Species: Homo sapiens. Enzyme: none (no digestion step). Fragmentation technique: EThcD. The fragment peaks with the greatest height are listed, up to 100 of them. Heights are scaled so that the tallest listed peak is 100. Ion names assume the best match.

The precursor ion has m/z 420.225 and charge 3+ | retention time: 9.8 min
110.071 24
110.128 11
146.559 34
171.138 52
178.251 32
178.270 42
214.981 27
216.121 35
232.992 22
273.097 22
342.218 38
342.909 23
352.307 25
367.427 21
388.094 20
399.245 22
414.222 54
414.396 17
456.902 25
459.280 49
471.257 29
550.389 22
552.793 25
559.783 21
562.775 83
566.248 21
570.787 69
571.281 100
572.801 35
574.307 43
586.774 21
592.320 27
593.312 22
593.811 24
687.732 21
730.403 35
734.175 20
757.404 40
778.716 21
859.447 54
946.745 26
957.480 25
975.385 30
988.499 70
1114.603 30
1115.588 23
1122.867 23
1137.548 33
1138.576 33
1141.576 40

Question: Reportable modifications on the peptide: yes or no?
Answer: No reportable modification.

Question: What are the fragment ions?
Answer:
mz,ion
414.22,precursor-H2O+++
459.28,c3
572.80,c8++
574.31,c4
730.40,c5
859.45,c6
957.48,z7
988.50,c7
1114.60,z8+H

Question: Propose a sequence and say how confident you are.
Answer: ERRDREERL, probability 99%

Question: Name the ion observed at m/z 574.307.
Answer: Assignment for m/z 574.307: c4, i.e. the first 4 residues (ERRD), charge 1+.

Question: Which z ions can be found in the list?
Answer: z7.

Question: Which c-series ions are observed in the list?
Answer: c3, c4, c5, c6, c7 and c8.

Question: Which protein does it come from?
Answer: Casein kinase I isoform delta (CSNK1D, P48730), residues 307 to 315.